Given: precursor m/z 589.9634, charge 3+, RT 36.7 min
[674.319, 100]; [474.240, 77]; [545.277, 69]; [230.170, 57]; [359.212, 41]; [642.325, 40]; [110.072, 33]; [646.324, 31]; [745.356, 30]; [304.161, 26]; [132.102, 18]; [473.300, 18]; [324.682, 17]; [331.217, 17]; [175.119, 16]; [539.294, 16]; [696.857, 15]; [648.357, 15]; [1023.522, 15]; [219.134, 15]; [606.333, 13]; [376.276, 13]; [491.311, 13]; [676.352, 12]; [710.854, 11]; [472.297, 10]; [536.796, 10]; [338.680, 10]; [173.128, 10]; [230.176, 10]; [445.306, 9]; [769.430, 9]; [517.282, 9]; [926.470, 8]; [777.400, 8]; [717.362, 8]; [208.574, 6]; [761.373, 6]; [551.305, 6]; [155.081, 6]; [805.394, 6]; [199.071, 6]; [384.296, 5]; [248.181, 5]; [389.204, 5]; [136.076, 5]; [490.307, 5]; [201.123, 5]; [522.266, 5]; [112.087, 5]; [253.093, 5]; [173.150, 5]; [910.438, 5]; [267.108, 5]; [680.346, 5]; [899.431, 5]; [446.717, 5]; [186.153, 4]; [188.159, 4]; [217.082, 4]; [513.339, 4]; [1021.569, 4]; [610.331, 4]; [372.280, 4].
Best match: (+229.16)-EDAEAPGIRDHESL [very strong]
Mods: a TMT 6/10/11-plex tag on the N-terminus
Chemical formula: C71[13C]4H119N20[15N]O28
Calculated monoisotopic mass: 1766.8638 Da
Precursor mass error: +2.6 ppm
Matched intensity: 67%
From protein: Hepatoma-derived growth factor (HDGF, P51858)
Neutral mass: 1766.868 Da
Fragment matches:
immonium H: 110.072
immonium R-NH3: 112.087
y1: 132.102
int. PG: 155.081
int. ES-H2O: 199.071
y2-H2O: 201.123
int. ES: 217.082
y2: 219.134
cleaved tag: 230.170
int. DH: 253.093
int. HE: 267.108
a1: 331.217
b1: 359.212
b2: 474.240
a3: 517.282
int. PGIRD: 539.294
b3: 545.277
b10 2+: 642.325
a4: 646.324
b4: 674.319
int. PGIRDH: 676.352
b11 2+: 710.854
a5: 717.362
b5: 745.356
b7: 899.431
y8: 926.470
y9: 1023.522

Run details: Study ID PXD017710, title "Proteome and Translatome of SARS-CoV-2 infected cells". Sample: Homo sapiens. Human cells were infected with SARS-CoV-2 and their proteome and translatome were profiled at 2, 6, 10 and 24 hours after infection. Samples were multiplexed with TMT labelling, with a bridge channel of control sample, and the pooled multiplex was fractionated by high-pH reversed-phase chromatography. Sample details: run type: fraction series; material: cells; fraction: 1. Peptides were generated by digestion with trypsin. MS/MS on Q Exactive HF, fragmentation by HCD.